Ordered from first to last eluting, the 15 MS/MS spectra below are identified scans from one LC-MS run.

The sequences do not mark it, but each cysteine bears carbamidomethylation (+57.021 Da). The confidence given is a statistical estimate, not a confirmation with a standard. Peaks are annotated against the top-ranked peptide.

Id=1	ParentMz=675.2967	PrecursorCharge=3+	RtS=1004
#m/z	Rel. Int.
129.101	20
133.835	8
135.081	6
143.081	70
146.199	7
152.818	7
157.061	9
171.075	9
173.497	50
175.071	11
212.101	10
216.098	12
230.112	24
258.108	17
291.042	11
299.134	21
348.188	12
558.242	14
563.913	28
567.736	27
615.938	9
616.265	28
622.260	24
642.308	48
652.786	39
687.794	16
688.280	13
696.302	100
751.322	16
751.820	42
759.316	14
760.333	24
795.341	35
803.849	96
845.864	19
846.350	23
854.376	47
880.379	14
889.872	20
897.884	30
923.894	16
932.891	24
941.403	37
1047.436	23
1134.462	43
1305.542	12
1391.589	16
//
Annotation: 348.188 y3 +SNK; 622.260 y5 +NC; 759.316 y6 +H; 846.350 y7 +S; 1047.436 y9 +NS; 1134.462 y10 +S; 567.736 y10^2+; 652.786 y12^2+ +GL; 1391.589 y13 +S; 696.302 y13^2+; 760.333 y14^2+ +Q; 803.849 y15^2+ +S; 854.376 y16^2+ +T; 897.884 y17^2+ +S; 941.403 y18^2+ +S; 143.081 b2 +AA; 230.112 b3 +S; 129.101 y1-18; 687.794 y13-17^2+; 751.322 y14-18^2+; 751.820 y14-17^2+; 795.341 y15-17^2+; 845.864 y16-17^2+; 932.891 y18-17^2+; 212.101 b3-18; 299.134 b4-18; 616.265 b7-17; 157.061 internal SS-18; 175.071 internal SS; 216.098 internal SQ
Putative peptide: AASSTSQSGLSNSSHNCSNK
Chance of being right: 0.99
Mass error: +1.1 ppm; Explained intensity: 76%; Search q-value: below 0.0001; Neutral mass: 2022.868 Da; Residues the ladder does not order: G9-L10, N12-S13, N16-C17, S18-K20

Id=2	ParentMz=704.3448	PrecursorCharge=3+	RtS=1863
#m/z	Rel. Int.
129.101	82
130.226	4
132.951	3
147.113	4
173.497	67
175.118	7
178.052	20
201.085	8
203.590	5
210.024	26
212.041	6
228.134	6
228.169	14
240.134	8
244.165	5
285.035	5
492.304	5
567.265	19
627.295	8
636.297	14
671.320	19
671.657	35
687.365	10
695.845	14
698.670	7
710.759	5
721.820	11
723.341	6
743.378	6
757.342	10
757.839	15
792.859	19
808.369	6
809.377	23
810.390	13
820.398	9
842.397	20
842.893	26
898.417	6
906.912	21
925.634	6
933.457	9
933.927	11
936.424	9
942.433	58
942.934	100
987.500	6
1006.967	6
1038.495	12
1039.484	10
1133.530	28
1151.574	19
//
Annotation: 175.118 y1 +R; 820.398 y7; 1133.530 y10 +PTD; 567.265 y10^2+; 721.820 y13^2+ +GDH; 757.342 y14^2+ +A; 792.859 y15^2+ +A; 842.397 y16^2+ +V; 906.912 y17^2+ +E; 942.433 y18^2+ +A; 671.320 y19^3+ +K; 228.169 b2 +VK; 627.295 y11-17^2+; 898.417 y17-17^2+; 933.927 y18-17^2+; 698.670 parent-17^3+; 671.657 y19^3+ iso1; 757.839 y14^2+ iso1; 842.893 y16^2+ iso1; 942.934 y18^2+ iso1
Putative peptide: VKAEVAAGDHPTDAEMKGER
Chance of being right: 0.90
Mass error: +0.6 ppm; Explained intensity: 51%; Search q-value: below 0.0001; Neutral mass: 2110.013 Da; Residues the ladder does not order: G8-H10, P11-D13, A14-E19

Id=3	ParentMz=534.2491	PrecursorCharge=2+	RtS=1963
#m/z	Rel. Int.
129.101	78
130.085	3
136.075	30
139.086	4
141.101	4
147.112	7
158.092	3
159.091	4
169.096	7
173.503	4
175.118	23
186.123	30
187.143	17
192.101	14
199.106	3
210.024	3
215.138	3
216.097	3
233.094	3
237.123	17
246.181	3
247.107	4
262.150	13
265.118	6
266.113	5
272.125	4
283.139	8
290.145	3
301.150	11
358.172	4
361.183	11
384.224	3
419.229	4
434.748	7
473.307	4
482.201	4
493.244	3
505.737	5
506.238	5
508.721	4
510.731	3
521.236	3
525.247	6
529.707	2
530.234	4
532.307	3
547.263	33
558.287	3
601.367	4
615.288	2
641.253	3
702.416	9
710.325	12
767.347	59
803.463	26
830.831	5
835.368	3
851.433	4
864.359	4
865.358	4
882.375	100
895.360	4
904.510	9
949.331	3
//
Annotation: 175.118 y1 +R; 290.145 y2 +D; 361.183 y3 +A; 547.263 y4 +W; 710.325 y5 +Y; 767.347 y6 +G; 882.375 y7 +D; 505.737 y8^2+ +K; 186.123 b2 +GK; 301.150 b3 +D; 358.172 b4 +G; 521.236 b5 +Y; 158.092 y1-17; 530.234 y4-17; 864.359 y7-18; 169.096 b2-17; 283.139 b3-18; 493.244 a5; 525.247 parent-18^2+; 136.075 imm. Y; 159.091 imm. W; 506.238 y8^2+ iso1
Putative peptide: GKDGYWADR
Chance of being right: 0.99
Mass error: +0.4 ppm; Explained intensity: 54%; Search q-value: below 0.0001; Neutral mass: 1066.484 Da; Residues the ladder does not order: none

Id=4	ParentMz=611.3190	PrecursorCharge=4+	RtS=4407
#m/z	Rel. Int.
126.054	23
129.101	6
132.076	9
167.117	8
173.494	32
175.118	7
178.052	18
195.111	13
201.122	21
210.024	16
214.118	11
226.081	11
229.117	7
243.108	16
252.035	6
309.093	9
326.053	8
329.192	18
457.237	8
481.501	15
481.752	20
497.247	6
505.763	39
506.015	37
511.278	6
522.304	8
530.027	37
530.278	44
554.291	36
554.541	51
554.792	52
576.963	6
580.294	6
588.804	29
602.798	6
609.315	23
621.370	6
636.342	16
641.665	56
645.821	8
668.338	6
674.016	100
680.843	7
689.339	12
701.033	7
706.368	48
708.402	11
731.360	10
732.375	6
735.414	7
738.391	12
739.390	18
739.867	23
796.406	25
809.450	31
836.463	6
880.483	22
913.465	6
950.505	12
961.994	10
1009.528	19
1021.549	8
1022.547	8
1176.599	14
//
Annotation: 175.118 y1 +R; 329.192 y5^2+; 680.843 y12^2+; 576.963 y15^3+ +PDR; 913.465 y16^2+ +P; 609.315 y16^3+; 961.994 y17^2+ +P; 641.665 y17^3+; 674.016 y18^3+ +P; 706.368 y19^3+ +P; 530.027 y19^4+; 554.291 y20^4+ +P; 229.117 b2 +DL; 201.122 a2; 530.278 y19^4+ iso1; 554.541 y20^4+ iso1; 554.792 y20^4+ iso2
Putative peptide: DLPPPPPPDRPYSVGAETRPQR
Chance of being right: 0.90
Mass error: +0.7 ppm; Explained intensity: 45%; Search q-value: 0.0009; Neutral mass: 2441.247 Da; Residues the ladder does not order: D1-L2, P8-R10, P11-E17, T18-Q21

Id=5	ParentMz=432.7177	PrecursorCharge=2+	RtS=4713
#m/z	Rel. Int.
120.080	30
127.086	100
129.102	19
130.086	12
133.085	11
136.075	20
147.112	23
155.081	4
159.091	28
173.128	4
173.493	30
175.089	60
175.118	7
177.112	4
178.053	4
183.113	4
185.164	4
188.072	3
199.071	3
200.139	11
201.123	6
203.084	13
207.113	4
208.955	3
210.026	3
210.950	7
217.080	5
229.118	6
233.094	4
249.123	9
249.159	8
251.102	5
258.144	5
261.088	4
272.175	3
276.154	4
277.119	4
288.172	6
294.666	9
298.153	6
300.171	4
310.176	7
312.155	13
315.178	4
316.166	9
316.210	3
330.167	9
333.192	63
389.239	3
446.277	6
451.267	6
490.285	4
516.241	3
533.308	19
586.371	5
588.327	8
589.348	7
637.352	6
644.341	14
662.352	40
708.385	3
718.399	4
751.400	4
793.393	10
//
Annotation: 147.112 y1 +K; 333.192 y2 +W; 446.277 y3 +I; 533.308 y4 +S; 662.352 y5 +E; 793.393 y6 +M; 203.084 b2 +AM; 129.102 y1-18; 130.086 y1-17; 316.166 y2-17; 644.341 y5-18; 175.089 a2; 312.155 internal ESI-18; 330.167 internal ESI; 516.241 internal ESIW; 159.091 imm. W
Putative peptide: AMESIWK
Chance of being right: 0.99
Mass error: -0.3 ppm; Explained intensity: 46%; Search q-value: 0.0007; Neutral mass: 863.421 Da; Residues the ladder does not order: none

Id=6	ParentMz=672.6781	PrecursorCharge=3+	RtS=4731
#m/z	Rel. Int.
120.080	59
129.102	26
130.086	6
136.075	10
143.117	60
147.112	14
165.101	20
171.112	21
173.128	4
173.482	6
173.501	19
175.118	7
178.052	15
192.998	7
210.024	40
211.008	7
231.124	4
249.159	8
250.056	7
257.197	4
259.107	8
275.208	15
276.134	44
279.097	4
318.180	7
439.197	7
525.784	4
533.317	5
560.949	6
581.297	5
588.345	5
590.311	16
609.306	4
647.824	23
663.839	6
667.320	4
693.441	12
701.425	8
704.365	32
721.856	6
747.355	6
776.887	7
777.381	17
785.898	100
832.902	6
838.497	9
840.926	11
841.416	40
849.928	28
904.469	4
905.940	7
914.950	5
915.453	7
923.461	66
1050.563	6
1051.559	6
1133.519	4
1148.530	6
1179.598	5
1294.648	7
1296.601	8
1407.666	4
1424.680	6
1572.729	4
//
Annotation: 147.112 y1 +K; 275.208 y2 +K; 693.441 y5 +RYV; 1050.563 y8 +NQD; 525.784 y8^2+; 1179.598 y9 +E; 590.311 y9^2+; 1294.648 y10 +D; 647.824 y10^2+; 704.365 y11^2+ +I; 785.898 y12^2+ +Y; 849.928 y13^2+ +Q; 923.461 y14^2+ +F; 171.112 b2 +AV; 318.180 b3 +F; 609.306 b5 +QY; 129.102 y1-18; 130.086 y1-17; 257.197 y2-18; 581.297 y9-18^2+; 776.887 y12-18^2+; 777.381 y12-17^2+; 840.926 y13-18^2+; 841.416 y13-17^2+; 914.950 y14-17^2+; 143.117 a2; 276.134 internal FQ; 439.197 internal FQY; 120.080 imm. F; 136.075 imm. Y; 915.453 y14-17^2+ iso1; 1051.559 y8 iso1
Putative peptide: AVFQYIDENQDRYVKK
Chance of being right: 0.99
Mass error: +0.6 ppm; Explained intensity: 72%; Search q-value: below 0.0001; Neutral mass: 2015.012 Da; Residues the ladder does not order: A1-V2, N9-D11, R12-V14

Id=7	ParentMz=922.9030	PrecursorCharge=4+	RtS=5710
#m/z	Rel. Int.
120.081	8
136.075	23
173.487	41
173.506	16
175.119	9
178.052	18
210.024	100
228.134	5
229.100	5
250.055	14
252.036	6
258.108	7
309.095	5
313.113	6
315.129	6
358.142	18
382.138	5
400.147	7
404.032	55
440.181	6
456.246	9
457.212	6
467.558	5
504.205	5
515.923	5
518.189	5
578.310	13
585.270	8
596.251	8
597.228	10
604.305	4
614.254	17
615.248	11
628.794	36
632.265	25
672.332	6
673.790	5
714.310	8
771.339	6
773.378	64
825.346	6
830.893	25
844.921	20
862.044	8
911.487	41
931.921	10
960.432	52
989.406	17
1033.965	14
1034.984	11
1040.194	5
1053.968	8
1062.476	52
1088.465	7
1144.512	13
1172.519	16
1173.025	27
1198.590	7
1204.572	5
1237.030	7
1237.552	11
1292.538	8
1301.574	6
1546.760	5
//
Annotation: 175.119 y1 +R; 578.310 y5; 911.487 y8 +PHV; 456.246 y8^2+; 1198.590 y11 +SAE; 773.378 y14^2+ +PYS; 515.923 y14^3+; 830.893 y15^2+ +D; 931.921 y17^2+ +SD; 960.432 y18^2+ +G; 1033.965 y19^2+ +F; 1062.476 y20^2+ +G; 1172.519 y22^2+ +GY; 1237.030 y23^2+ +E; 504.205 b6; 632.265 b7 +Q; 989.406 b10 +PME; 1088.465 b11 +V; 1053.968 y20-17^2+; 313.113 b4-17; 400.147 b5-17; 614.254 b7-18; 228.134 internal VQ; 229.100 internal PM; 258.108 internal QE; 315.129 internal QEG; 358.142 internal PME; 457.212 internal PMEV; 585.270 internal PMEVQ; 714.310 internal PMEVQE; 120.081 imm. F; 136.075 imm. Y; 1173.025 y22^2+ iso1
Putative peptide: QGSGSSQPMEVQEGYGFGSDDPYSSAEPHVSGMKR
Chance of being right: 0.90
Mass error: -0.4 ppm; Explained intensity: 54%; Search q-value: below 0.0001; Neutral mass: 3687.583 Da; Residues the ladder does not order: Q1-S6, P8-E10, G14-Y15, S19-D20, P22-S24, S25-E27, P28-V30, S31-K34

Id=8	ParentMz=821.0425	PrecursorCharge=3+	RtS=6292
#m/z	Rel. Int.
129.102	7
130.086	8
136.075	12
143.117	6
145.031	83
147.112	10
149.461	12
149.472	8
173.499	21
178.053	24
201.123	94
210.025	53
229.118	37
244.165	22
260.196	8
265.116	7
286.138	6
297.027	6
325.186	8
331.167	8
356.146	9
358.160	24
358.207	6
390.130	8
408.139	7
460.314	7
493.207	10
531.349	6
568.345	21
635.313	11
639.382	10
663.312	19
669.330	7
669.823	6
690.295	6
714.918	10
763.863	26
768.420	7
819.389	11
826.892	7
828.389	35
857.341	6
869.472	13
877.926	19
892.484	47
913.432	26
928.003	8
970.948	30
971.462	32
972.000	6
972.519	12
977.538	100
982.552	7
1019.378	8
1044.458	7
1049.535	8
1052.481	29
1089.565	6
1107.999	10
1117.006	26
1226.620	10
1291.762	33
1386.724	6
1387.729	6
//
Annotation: 147.112 y1 +K; 260.196 y2 +L; 460.314 y4 +SI; 531.349 y5 +A; 1089.565 y9; 1226.620 y10 +H; 763.863 y13^2+ +GDQ; 828.389 y14^2+ +E; 877.926 y15^2+ +V; 913.432 y16^2+ +A; 970.948 y17^2+ +D; 1052.481 y18^2+ +Y; 1117.006 y19^2+ +E; 229.118 b2 +DI; 358.160 b3 +E; 129.102 y1-18; 130.086 y1-17; 669.330 y11-17^2+; 819.389 y14-18^2+; 1107.999 y19-18^2+; 201.123 a2; 286.138 internal DAV; 390.130 internal EYD-18; 408.139 internal EYD; 136.075 imm. Y
Putative peptide: DIEYDAVEGDQHNCHFASILK
Chance of being right: 0.99
Mass error: +1.7 ppm; Explained intensity: 41%; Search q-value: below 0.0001; Neutral mass: 2460.106 Da; Residues the ladder does not order: D1-I2, G9-Q11, N13-F16, S18-I19

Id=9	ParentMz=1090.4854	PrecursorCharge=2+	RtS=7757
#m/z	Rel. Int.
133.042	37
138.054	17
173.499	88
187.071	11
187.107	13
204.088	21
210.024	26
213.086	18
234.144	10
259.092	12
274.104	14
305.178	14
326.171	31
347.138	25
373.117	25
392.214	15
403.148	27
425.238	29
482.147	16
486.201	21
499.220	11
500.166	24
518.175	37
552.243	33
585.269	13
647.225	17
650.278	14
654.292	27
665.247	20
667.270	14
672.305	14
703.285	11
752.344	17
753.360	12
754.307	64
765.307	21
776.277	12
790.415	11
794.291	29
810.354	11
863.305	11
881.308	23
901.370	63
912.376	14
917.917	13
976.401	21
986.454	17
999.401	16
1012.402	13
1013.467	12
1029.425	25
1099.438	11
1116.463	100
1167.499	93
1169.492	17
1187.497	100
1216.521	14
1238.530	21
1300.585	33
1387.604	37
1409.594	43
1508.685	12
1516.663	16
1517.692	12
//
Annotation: 234.144 y2 +SK; 650.278 y5 +DDW; 765.307 y6 +D; 912.376 y7 +F; 999.401 y8 +S; 1167.499 y10 +PA; 1238.530 y11 +A; 1409.594 y13 +GN; 1508.685 y14 +V; 187.107 b2 +SV; 347.138 b3 +C; 672.305 b6 +PDL; 1013.467 b10; 654.292 b6-18; 753.360 b7-18; 326.171 internal PDL; 373.117 internal CPD; 425.238 internal PDLV; 486.201 internal CPDL; 133.042 imm. C(cam)
Putative peptide: SVCPDLVGNAPASFDDDWSK
Chance of being right: 0.99
Mass error: +1.6 ppm; Explained intensity: 30%; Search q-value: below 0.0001; Neutral mass: 2178.956 Da; Residues the ladder does not order: S1-V2, P4-L6, G8-N9, P11-A12, D16-W18, S19-K20
Further peaks fit a co-eluting peptide: SGEEDFESLASQFSDCSSAK/2 at m/z 1090.95, with 274.104 b3; 392.214 y4; 403.148 b4; 518.175 b5; 552.243 y5; 667.270 y6; 754.307 y7; 901.370 y8; 1029.425 y9; 1116.463 y10; 1187.497 y11; 1300.585 y12; 1516.663 y14

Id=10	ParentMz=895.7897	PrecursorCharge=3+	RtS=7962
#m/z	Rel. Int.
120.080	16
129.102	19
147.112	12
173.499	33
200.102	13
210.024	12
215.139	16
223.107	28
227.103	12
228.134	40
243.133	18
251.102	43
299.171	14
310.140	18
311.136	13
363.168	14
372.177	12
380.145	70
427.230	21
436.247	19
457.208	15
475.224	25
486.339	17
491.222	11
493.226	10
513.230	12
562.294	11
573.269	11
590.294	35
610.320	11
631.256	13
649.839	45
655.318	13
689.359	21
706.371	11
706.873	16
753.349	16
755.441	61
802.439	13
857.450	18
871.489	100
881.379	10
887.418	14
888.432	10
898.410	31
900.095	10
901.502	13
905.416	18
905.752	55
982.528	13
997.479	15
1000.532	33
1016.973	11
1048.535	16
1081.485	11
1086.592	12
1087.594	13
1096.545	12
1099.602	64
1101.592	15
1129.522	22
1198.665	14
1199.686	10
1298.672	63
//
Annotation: 147.112 y1 +K; 871.489 y8; 436.247 y8^2+; 1000.532 y9 +E; 1099.602 y10 +V; 1198.665 y11 +V; 1048.535 y19^2+; 228.134 b2 +VQ; 299.171 b3 +A; 427.230 b4 +Q; 590.294 b5 +Y; 857.450 b8 +PGI; 129.102 y1-18; 982.528 y9-18; 573.269 b5-17; 562.294 a5; 363.168 internal AQY; 491.222 internal QAQY; 513.230 internal PSAEQ; 655.318 internal PGICIN
Putative peptide: VQAQYPGICINNEVVEPSAEQIVK
Chance of being right: 0.90
Mass error: -0.3 ppm; Explained intensity: 35%; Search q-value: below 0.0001; Neutral mass: 2684.347 Da; Residues the ladder does not order: V1-Q2, P6-I8, C9-E13, P17-V23

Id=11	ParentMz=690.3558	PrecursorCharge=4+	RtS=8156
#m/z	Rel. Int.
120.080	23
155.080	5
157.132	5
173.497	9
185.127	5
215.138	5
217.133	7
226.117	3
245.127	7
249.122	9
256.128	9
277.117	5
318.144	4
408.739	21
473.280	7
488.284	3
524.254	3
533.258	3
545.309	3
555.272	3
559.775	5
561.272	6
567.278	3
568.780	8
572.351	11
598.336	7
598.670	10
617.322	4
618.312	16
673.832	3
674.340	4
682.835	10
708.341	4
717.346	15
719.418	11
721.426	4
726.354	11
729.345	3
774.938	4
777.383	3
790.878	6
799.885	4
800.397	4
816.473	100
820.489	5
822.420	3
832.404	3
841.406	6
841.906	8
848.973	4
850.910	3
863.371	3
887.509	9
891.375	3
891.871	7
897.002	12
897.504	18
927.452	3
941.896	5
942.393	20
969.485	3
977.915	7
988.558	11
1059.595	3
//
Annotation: 473.280 y4; 572.351 y5 +V; 719.418 y6 +F; 816.473 y7 +P; 408.739 y7^2+; 887.509 y8 +A; 988.558 y9 +T; 1059.595 y10 +A; 533.258 b10^2+; 568.780 b11^2+ +A; 618.312 b12^2+ +V; 682.835 b13^2+ +E; 726.354 b14^2+ +S; 799.885 b15^2+ +F; 567.278 b16^3+ +T; 524.254 b10-18^2+; 559.775 b11-18^2+; 673.832 b13-18^2+; 717.346 b14-18^2+; 790.878 b15-18^2+; 841.406 b16-18^2+; 927.452 b18-18^2+; 215.138 a2; 217.133 internal PF-28; 245.127 internal PF; 249.122 internal FT; 256.128 internal PSA; 488.284 internal FVQI; 120.080 imm. F; 674.340 b13-18^2+ iso1; 841.906 b16-18^2+ iso1
Putative peptide: EIGHKNPSAMAVESFTATAPFVQIGR
Chance of being right: 0.99
Mass error: +1.2 ppm; Explained intensity: 65%; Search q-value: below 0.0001; Neutral mass: 2757.394 Da; Residues the ladder does not order: E1-M10, Q23-R26

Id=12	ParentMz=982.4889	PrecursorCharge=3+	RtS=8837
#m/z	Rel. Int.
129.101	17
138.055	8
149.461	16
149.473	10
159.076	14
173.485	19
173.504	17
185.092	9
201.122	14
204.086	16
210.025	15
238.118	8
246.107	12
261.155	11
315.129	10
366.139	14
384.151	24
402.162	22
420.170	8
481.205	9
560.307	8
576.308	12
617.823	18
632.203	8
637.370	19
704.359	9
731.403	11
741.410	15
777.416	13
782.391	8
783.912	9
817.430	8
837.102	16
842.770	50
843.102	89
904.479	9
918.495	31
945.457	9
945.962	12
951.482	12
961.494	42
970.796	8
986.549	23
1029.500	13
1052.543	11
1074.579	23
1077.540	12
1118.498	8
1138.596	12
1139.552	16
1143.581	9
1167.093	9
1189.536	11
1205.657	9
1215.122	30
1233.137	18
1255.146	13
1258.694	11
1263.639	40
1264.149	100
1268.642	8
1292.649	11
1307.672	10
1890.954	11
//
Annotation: 261.155 y2 +NK; 576.308 y5 +SDL; 704.359 y6 +Q; 817.430 y7 +L; 904.479 y8 +S; 961.494 y9 +G; 1074.579 y10 +L; 1292.649 y12 +SM; 945.457 y18^2+; 1215.122 y24^2+; 1263.639 y25^2+ +P; 159.076 b2 +TG; 246.107 b3 +S; 420.170 b5 +SS; 129.101 y1-18; 1255.146 y25-17^2+; 315.129 b4-18; 402.162 b5-18; 945.962 y18^2+ iso1; 1264.149 y25^2+ iso1
Putative peptide: TGSSSPPGGLSKPGSQLDSMLGSLQSDLNK
Chance of being right: 0.90
Mass error: +0.0 ppm; Explained intensity: 38%; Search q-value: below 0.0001; Neutral mass: 2944.445 Da; Residues the ladder does not order: T1-G2, P7-K12, P13-D18, S19-M20, S26-L28, N29-K30

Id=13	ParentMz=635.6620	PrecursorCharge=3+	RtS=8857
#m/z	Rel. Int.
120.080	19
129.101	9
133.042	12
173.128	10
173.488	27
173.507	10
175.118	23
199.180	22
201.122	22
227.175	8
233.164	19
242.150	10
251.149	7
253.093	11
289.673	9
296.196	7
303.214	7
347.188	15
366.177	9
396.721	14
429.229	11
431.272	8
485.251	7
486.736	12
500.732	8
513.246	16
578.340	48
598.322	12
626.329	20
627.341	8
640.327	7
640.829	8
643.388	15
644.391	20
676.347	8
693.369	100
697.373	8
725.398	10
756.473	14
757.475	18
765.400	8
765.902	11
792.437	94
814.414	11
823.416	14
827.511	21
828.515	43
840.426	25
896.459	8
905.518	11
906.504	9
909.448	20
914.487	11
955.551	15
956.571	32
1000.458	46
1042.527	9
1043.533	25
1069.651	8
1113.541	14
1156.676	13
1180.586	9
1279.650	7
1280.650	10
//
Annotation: 175.118 y1 +R; 303.214 y2 +K; 431.272 y3 +Q; 578.340 y4 +F; 289.673 y4^2+; 693.369 y5 +D; 347.188 y5^2+; 792.437 y6 +V; 396.721 y6^2+; 905.518 y7 +I; 1180.586 y9 +DC; 1279.650 y10 +V; 640.327 y10^2+; 765.400 y12^2+ +HI; 513.246 b4; 626.329 b5 +I; 725.398 b6 +V; 840.426 b7 +D; 1000.458 b8 +C; 500.732 b8^2+; 1113.541 b9 +I; 676.347 y5-17; 233.164 a2; 485.251 a4; 251.149 internal HI; 253.093 internal DH; 366.177 internal DHI; 120.080 imm. F; 133.042 imm. C(cam); 640.829 y10^2+ iso1; 765.902 y12^2+ iso1; 1280.650 y10 iso1
Putative peptide: LFDHIVDCIVDFQKR
Chance of being right: 0.99
Mass error: +1.4 ppm; Explained intensity: 56%; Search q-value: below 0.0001; Neutral mass: 1903.964 Da; Residues the ladder does not order: L1-D3

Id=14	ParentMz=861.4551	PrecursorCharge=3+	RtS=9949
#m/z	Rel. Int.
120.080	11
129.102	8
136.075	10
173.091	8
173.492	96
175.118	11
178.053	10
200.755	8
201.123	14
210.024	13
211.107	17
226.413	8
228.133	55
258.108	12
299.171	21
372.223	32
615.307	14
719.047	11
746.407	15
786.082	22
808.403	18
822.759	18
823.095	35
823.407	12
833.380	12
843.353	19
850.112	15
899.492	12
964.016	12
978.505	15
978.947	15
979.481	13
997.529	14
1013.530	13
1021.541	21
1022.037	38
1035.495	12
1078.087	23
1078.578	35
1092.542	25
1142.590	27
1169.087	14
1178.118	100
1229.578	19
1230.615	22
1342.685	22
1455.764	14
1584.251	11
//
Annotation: 175.118 y1 +R; 746.407 y6; 978.505 y8 +TM; 1092.542 y9 +N; 1229.578 y10 +H; 615.307 y10^2+; 1342.685 y11 +L; 1455.764 y12 +I; 899.492 y15^2+ +TKI; 964.016 y16^2+ +E; 1021.541 y17^2+ +D; 1078.087 y18^2+ +L; 1142.590 y19^2+ +E; 1178.118 y20^2+ +A; 228.133 b2 +VQ; 299.171 b3 +A; 1169.087 y20-18^2+; 211.107 b2-17; 201.123 internal SL; 1022.037 y17^2+ iso1
Putative peptide: VQAELDETKIILHNTMESLLER
Chance of being right: 0.99
Mass error: +0.5 ppm; Explained intensity: 49%; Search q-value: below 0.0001; Neutral mass: 2581.343 Da; Residues the ladder does not order: V1-Q2, T8-I10, T15-M16, E17-E21

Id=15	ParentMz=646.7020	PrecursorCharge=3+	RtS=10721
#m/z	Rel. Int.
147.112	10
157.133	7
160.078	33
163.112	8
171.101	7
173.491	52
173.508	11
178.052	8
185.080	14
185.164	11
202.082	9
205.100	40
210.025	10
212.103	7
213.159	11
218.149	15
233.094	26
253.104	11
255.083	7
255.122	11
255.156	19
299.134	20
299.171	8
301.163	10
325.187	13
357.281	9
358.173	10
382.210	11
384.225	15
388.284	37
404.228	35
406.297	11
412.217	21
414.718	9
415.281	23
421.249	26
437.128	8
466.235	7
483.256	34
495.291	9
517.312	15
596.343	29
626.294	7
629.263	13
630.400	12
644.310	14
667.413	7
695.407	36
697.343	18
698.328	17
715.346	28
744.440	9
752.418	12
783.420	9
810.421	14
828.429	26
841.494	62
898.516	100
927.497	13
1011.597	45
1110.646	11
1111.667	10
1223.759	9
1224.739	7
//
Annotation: 147.112 y1 +K; 218.149 y2 +A; 404.228 y3 +W; 517.312 y4 +L; 630.400 y5 +L; 744.440 y6 +N; 841.494 y7 +P; 421.249 y7^2+; 898.516 y8 +G; 1011.597 y9 +L; 1223.759 y11 +IV; 233.094 b2 +MT; 644.310 b6; 715.346 b7 +A; 828.429 b8 +I; 927.497 b9 +V; 626.294 b6-18; 697.343 b7-18; 698.328 b7-17; 810.421 b8-18; 205.100 a2; 185.164 internal IV-28; 202.082 internal SN; 212.103 internal PN; 213.159 internal IV; 299.134 internal PSN; 299.171 internal NIA; 325.187 internal PNL; 382.210 internal LGPN; 412.217 internal PSNI; 483.256 internal PSNIA; 596.343 internal PSNIAI
Putative peptide: MTPSNIAIVLGPNLLWAK
Chance of being right: 0.99
Mass error: +1.7 ppm; Explained intensity: 61%; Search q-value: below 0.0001; Neutral mass: 1937.084 Da; Residues the ladder does not order: M1-T2, P3-I6

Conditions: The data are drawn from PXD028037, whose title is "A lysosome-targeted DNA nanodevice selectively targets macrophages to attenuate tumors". Sample from Mus musculus. Cells lysed in 4% sodium deoxycholate, reduced with DTT, alkylated with iodoacetamide, trypsin digested overnight, SDC removed by TFA precipitation, desalted on Oasis HLB µElution plate; LC-MS/MS on Orbitrap Fusion Lumos. Protease used: trypsin. Fragmentation: HCD; instrument: Orbitrap Fusion Lumos.